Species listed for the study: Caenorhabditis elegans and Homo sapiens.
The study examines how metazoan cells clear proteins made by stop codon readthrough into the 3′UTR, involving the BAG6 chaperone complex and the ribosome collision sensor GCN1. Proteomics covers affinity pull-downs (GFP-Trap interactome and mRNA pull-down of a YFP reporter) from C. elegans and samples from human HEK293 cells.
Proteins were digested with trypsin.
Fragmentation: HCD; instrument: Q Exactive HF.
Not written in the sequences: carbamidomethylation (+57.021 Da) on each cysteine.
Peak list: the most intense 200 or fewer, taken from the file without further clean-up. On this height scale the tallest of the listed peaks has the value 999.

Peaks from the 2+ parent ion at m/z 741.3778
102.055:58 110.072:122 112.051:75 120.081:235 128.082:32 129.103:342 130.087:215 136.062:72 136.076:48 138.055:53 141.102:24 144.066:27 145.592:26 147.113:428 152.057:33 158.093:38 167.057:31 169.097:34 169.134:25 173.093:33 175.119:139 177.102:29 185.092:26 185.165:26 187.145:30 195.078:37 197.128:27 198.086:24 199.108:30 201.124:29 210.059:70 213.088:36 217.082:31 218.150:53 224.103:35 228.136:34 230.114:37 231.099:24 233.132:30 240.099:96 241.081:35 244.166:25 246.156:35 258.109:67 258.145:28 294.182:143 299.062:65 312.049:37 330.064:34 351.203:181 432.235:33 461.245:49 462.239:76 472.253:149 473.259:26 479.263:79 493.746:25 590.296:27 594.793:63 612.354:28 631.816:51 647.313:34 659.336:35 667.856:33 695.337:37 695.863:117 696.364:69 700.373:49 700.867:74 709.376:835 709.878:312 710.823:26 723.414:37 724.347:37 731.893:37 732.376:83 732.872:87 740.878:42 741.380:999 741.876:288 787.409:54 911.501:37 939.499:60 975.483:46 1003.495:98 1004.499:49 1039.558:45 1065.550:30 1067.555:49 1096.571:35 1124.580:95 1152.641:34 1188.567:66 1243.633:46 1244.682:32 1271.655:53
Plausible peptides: {"M[+15.9949]IREIQSEQGFK": 0.98}
Modified residues: oxidation on M1; Monoisotopic mass: 1480.7344 Da; Error: +4.5 ppm; Intensity explained: 61%; Bond coverage: 6 of 11; Order not fixed by the main ion series: I2-Q6, S7-E8
Annotated peaks: 102.055 imm(E), 120.081 imm(F), 129.103 y1-H2O, 130.087 y1-NH3, 147.113 y1, 197.128 b2-CH4SO, 233.132 a2, 294.182 y2, 351.203 y3, 462.239 y4-NH3, 479.263 y4, 590.296 y5-H2O, 594.793 b10^2+, 667.856 y11^2+, 695.337 y6, 709.376 precursor-CH4SO^2+, 709.878 precursor-CH4SO^2+ isotope, 723.414 b6-CH4SO, 732.376 precursor-H2O^2+, 732.872 precursor-H2O^2+ isotope, 741.380 precursor^2+, 741.876 precursor^2+ isotope, 787.409 b6, 1003.495 b8, 1004.499 b8 isotope, 1067.555 b9-CH4SO, 1188.567 b10